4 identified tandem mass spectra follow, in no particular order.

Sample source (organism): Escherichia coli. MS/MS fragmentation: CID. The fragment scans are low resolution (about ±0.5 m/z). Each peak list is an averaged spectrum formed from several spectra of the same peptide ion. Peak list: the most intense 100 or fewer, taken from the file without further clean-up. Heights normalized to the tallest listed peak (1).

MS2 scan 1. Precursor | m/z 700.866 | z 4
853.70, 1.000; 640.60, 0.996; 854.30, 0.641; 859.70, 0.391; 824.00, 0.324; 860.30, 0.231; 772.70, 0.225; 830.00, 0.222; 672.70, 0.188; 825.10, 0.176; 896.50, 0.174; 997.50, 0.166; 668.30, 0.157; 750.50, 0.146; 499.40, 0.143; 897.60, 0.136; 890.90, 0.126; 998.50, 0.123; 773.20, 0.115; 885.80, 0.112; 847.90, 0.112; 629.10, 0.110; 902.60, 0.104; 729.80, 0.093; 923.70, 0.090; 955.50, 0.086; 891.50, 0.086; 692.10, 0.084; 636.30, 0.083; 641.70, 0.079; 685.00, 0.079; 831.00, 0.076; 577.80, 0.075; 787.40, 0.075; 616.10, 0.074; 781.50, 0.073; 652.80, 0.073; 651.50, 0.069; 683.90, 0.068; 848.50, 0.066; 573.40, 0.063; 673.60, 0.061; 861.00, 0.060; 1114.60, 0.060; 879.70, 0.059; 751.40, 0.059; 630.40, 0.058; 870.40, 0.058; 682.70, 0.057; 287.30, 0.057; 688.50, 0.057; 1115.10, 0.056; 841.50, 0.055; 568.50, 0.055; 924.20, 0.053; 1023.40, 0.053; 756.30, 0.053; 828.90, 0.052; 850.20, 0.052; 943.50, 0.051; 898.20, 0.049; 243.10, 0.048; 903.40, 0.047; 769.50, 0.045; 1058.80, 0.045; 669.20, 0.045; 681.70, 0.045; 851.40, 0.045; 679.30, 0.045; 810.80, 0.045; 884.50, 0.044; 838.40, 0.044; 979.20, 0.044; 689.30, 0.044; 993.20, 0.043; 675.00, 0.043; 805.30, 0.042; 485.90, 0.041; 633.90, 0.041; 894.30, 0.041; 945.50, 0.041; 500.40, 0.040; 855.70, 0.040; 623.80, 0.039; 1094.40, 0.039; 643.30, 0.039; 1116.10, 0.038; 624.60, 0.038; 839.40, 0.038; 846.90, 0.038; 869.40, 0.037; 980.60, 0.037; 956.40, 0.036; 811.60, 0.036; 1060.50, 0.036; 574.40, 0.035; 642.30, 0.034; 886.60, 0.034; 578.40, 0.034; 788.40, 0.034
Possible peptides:
- IEAGDKAAAQKAFNEMQPIVDRQAAK [high, 99%]
Residues whose order the peaks leave open: A3-K6, A9-Q10, N14-E15, M16-Q17, P18-I19, D21-A25
Fragment assignments:
ion	m/z
b2	243.10
y9++	499.40
y11++	629.10
b7-NH3	668.30
b7-NH3 13C	669.20
y6	688.50
y20+++	729.80
y13++	750.50
b8	756.30
b15++	773.20
y7	787.40
y7 13C	788.40
y14++	824.00
y24+++	853.70
y15++	859.70
b25+++	885.80
y25+++	896.50
b17++	902.60
y16++	923.70
b10	955.50
b10 13C	956.40
y9	997.50
y9 13C	998.50

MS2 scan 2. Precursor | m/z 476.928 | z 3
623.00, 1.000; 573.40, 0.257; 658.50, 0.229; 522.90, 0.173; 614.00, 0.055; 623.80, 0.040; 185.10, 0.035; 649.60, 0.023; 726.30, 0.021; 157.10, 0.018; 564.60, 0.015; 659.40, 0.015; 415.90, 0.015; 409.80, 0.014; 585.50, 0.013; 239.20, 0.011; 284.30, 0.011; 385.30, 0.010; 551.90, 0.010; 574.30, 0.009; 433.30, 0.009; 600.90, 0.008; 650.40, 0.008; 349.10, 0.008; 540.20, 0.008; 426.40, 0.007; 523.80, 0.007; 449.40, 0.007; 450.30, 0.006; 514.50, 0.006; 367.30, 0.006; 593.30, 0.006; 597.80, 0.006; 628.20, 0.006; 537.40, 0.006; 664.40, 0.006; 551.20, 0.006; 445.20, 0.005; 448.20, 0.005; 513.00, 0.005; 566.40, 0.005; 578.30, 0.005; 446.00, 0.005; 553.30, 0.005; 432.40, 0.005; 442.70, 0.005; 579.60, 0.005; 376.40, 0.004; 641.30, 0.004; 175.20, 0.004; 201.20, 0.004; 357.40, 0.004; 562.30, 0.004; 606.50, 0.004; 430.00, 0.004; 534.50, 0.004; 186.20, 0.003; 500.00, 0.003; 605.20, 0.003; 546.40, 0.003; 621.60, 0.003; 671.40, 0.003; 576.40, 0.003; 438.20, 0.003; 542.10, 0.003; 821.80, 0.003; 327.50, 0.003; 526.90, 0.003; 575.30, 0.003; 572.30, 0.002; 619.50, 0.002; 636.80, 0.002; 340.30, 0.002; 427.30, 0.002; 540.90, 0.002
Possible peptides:
- IAVTPEQLQHHR [fairly high, 90%]
Residues whose order the peaks leave open: P5-R12
Fragment assignments:
ion	m/z
b2	185.10
y8++	522.90
y9++	573.40
y10-H2O++	614.00
y10++	623.00
y11-H2O++	649.60
y11++	658.50

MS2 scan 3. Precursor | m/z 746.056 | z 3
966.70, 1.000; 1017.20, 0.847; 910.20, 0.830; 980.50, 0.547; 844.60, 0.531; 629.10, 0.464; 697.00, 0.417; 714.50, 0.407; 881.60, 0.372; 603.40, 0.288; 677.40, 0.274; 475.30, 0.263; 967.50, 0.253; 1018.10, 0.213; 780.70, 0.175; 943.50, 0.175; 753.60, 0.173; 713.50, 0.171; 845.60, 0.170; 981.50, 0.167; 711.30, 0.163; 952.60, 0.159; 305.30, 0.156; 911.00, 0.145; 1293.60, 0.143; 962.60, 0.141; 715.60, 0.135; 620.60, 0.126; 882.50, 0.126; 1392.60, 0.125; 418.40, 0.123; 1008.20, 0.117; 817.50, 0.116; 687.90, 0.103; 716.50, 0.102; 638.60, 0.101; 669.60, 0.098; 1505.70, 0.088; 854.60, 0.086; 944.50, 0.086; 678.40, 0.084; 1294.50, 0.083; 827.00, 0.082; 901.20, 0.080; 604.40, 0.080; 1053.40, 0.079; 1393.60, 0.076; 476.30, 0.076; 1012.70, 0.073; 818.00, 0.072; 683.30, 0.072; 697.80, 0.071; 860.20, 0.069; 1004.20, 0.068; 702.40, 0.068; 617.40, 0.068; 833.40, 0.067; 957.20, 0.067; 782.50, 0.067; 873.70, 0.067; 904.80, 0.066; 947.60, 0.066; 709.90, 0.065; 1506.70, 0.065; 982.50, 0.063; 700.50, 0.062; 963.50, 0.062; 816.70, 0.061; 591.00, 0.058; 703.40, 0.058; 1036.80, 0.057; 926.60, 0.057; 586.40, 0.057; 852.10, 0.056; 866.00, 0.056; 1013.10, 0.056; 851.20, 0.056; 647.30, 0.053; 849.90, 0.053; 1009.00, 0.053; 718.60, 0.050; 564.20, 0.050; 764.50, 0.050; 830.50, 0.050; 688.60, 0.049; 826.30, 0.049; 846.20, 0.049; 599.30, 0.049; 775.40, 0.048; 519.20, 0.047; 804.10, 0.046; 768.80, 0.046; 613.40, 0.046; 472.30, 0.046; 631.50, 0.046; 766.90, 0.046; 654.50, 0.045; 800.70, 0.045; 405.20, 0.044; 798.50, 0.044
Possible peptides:
- IVLM(+15.99)GFSSEPSEVIQQGITGK [high, 99%]
Residues whose order the peaks leave open: I1-V2, L3-F6, S8-E9, P10-E12, G20-K21
Fragment assignments:
ion	m/z
y3	305.30
y4	418.40
y9++	472.30
y5	475.30
y5 13C	476.30
y6	603.40
y6 13C	604.40
y12++	629.10
b12-H2O++	638.60
b12++	647.30
b6	677.40
b6 13C	678.40
b13-H2O++	687.90
b13++	697.00
y7-H2O	713.50
b14++	753.60
b7	764.50
y15++	780.70
b15++	817.50
b8-H2O	833.40
y8	844.60
y8 13C	845.60
b16++	881.60
b17++	910.20
y9-NH3	926.60
y9	943.50
y9 13C	944.50
b18++	966.70
b9	980.50
b9 13C	981.50
b19-H2O++	1008.20
y19++	1012.70
b19++	1017.20
b12	1293.60
b12 13C	1294.50
b13	1392.60
b13 13C	1393.60
b14	1505.70
b14 13C	1506.70

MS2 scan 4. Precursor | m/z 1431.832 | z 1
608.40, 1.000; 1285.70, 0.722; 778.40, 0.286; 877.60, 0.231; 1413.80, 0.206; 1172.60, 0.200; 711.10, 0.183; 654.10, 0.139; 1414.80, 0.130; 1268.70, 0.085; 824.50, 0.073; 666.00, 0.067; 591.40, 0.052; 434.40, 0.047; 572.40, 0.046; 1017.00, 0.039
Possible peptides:
- IAEAAVVGIPHNIK [fairly high, 90%]
Residues whose order the peaks leave open: I1-V6, P10-N12
Fragment assignments:
ion	m/z
y5	608.40
b7	654.10
b8	711.10
y7	778.40
b9	824.50
y8	877.60
b12	1172.60
b13-NH3	1268.70
b13	1285.70
prec-H2O	1413.80